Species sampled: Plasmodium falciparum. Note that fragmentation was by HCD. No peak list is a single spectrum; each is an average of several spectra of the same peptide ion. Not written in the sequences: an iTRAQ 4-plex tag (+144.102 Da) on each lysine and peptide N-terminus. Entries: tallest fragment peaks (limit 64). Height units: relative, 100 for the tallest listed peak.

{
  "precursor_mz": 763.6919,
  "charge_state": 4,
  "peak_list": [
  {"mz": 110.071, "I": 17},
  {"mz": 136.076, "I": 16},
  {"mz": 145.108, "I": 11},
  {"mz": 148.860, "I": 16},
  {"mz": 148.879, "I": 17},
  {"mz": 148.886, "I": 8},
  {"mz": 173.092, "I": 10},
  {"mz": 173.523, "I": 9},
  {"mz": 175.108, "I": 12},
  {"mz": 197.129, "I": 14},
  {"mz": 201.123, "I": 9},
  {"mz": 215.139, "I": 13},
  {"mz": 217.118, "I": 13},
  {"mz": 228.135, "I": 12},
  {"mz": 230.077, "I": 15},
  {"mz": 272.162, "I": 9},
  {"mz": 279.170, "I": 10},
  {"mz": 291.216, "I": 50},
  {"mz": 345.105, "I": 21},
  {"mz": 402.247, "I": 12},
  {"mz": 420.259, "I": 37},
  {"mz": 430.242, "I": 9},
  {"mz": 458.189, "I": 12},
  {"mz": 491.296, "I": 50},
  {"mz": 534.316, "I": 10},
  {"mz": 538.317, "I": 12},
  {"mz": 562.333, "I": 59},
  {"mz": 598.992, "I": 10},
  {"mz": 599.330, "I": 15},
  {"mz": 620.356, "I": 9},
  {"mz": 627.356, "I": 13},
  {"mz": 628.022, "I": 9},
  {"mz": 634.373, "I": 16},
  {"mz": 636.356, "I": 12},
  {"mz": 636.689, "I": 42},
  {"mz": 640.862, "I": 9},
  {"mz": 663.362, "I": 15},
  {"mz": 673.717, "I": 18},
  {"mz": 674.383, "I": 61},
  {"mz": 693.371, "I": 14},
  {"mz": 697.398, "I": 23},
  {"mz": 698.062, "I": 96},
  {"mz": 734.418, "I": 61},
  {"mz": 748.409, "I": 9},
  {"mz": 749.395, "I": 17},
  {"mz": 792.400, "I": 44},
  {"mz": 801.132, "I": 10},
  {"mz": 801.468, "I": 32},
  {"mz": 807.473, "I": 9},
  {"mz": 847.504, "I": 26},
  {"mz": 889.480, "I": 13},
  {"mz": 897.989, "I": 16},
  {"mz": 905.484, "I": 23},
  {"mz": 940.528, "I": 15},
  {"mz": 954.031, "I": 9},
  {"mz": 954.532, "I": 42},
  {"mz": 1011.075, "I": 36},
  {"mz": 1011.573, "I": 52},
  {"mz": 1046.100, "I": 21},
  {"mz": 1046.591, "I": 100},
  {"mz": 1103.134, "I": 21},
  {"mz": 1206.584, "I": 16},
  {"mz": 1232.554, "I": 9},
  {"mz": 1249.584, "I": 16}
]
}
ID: ILSEKTDNDKSMLLAILTAAAEK - 99%
Monoisotopic mass: 3050.7384 Da; Bonds covered: 11 of 22
Annotation: y1 291.216, y2 420.259, y3 491.296, y4 562.333, y6 734.418, y7 847.504, b7^2 538.317, b12^2 897.989, b12^3 598.992, b13^2 954.532, b13^3 636.689, b14^2 1011.075, b14^3 674.383, b15^2 1046.591, b15^3 698.062, b16^2 1103.134, y2-H2O 402.247, b12-NH3^2 889.480, internal TA 173.092, internal LT-H2O 197.129, internal LS 201.123, internal LT 215.139, internal DN 230.077, internal DND 345.105, tag ion 145.108, b12^3+i 599.330, b14^2+i 1011.573